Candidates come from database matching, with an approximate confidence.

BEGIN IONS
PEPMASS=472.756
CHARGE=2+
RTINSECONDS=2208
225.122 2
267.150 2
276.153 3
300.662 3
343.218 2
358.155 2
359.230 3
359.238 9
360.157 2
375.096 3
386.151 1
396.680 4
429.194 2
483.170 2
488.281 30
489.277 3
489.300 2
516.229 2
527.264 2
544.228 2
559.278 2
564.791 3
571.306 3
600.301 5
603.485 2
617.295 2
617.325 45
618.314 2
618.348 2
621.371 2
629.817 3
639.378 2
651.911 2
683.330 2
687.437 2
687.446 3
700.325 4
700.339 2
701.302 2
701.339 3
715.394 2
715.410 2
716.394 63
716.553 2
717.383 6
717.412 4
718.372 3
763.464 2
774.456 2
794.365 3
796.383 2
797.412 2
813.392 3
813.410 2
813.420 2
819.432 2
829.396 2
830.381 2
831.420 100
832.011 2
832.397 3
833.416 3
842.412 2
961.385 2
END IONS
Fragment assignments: 359.238: y3, 488.281: y4, 600.301: y5-NH3, 617.325: y5, 716.394: y6, 813.410: y7-H2O, 831.420: y7
Interpretation: IDVEEALR, 0.99
Modified residues: none; Cleavages seen: 5 of 7; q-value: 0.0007; Protein's organism: Candidatus Lokiarchaeum

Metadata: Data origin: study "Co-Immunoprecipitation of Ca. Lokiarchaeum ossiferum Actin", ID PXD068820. The sample under study is from Candidatus Lokiarchaeum ossiferum. The proteins had been digested by trypsin. Acquisition was done on timsTOF HT.